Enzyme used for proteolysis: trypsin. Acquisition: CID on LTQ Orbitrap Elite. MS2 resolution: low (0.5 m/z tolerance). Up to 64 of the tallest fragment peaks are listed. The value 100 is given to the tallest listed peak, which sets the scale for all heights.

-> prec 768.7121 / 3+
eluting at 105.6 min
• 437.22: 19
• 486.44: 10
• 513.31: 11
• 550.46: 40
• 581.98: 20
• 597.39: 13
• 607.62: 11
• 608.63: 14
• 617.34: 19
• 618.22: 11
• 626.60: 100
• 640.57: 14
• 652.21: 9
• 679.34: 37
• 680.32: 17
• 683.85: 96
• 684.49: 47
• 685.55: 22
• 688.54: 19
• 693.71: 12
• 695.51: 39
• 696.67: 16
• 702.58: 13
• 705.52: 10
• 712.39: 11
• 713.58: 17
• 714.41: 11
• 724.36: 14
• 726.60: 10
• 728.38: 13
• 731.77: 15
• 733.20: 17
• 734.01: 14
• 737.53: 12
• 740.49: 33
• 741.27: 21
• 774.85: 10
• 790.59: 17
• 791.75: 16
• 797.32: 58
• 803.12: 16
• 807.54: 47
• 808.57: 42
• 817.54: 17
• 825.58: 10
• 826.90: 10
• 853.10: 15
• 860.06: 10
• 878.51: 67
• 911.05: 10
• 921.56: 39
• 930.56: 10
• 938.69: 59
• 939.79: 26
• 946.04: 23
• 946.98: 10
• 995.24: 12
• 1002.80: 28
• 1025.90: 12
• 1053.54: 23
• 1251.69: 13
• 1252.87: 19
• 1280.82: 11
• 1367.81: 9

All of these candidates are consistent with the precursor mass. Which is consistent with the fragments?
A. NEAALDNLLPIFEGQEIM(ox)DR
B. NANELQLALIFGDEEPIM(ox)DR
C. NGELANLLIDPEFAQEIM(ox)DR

Option C: NGELANLLIDPEFAQEIM(ox)DR.

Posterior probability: 99%
Interpreted peaks: 626.60 (y10++); 683.85 (y11++); 878.51 (y7+); 938.69 (b9+); 797.32 (y13++); 807.54 (y6+); 550.46 (y4+); 695.51 (b7-NH3+); 921.56 (b9-NH3+); 679.34 (y5+); 740.49 (y12++); 1002.80 (y17++); 939.79 (b9+ iso1); 946.04 (y16++); 1053.54 (b10+); 437.22 (y3+); 680.32 (y5+ iso1); 696.67 (b7-NH3+ iso1); 640.57 (b12++); 1251.69 (y10+); 712.39 (b7+); 513.31 (y8++); 825.58 (b8+)